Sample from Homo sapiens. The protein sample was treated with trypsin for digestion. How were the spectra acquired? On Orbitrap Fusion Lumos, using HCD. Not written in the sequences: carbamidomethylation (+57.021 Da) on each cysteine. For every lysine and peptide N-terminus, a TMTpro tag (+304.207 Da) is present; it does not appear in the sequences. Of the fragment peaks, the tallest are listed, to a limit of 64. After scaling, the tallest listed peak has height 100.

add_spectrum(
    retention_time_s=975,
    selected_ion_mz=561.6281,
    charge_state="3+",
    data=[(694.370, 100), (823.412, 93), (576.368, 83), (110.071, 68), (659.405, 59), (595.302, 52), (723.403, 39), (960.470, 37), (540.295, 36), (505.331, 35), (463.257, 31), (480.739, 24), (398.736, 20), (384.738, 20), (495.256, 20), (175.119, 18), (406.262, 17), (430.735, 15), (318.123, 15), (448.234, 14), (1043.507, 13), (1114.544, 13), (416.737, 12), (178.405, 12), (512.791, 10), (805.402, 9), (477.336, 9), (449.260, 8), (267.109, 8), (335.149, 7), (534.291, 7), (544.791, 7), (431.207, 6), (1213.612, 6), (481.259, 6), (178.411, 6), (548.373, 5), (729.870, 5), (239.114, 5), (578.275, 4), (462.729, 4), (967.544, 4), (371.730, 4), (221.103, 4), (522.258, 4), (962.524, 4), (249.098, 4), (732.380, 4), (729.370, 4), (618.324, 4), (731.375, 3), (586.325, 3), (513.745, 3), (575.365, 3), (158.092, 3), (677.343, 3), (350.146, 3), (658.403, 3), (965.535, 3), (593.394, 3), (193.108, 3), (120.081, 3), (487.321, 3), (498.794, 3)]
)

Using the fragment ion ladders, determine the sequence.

Neutral precursor mass: 1681.862 Da, from m/z 561.6281 at charge 3+.

y ions read from the C-terminal end; the starting point is water plus a proton (19.018):
y1 175.119: +156.101 = R
y2 335.149: +160.030 = C(+57.02)
y3 448.234: +113.085 = L/I
y4 595.302: +147.068 = F
y5 694.370: +99.068 = V
y6 823.412: +129.042 = E
y7 960.470: +137.058 = H
From the end of the y ladder to the whole peptide (MH+): 722.40 = an open gap

b series, N-terminal residue first, counted from a proton (1.007):
b1 406.262: +405.255 = T with the terminal +304.21
b2 505.331: +99.069 = V
b3 576.368: +71.037 = A
b4 723.403: +147.035 = M(+15.99)

The peptide that matches is TVAM[+15.9949]HEVFLCR, with a calculated mass of 1681.860 Da. The masses do not tell L from I, so that choice is not read from the ladders.

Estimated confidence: secure, 99%
Assignments: imm(H) (110.071); imm(F) (120.081); y(1)-17 (158.092); y(1) (175.119); int(HE-28) (239.114); int(HE-18) (249.098); int(HE) (267.109); y(2)-17 (318.123); y(2) (335.149); b(1) (406.262); b(5)^2 (430.735); y(3)-17 (431.207); y(3) (448.234); a(2) (477.336); y(7)^2 (480.739); b(2)-18 (487.321); b(6)^2 (495.256); b(2) (505.331); precursor-64^3 (540.295); b(7)^2 (544.791); a(3) (548.373); b(3) (576.368); y(4)-17 (578.275); y(4) (595.302); b(8)^2 (618.324); b(4)-64 (659.405); y(5)-17 (677.343); y(5) (694.370); b(4) (723.403); y(6)-18 (805.402); y(6) (823.412); y(7) (960.470); y(8)-64 (1043.507); y(9)-64 (1114.544); y(10)-64 (1213.612)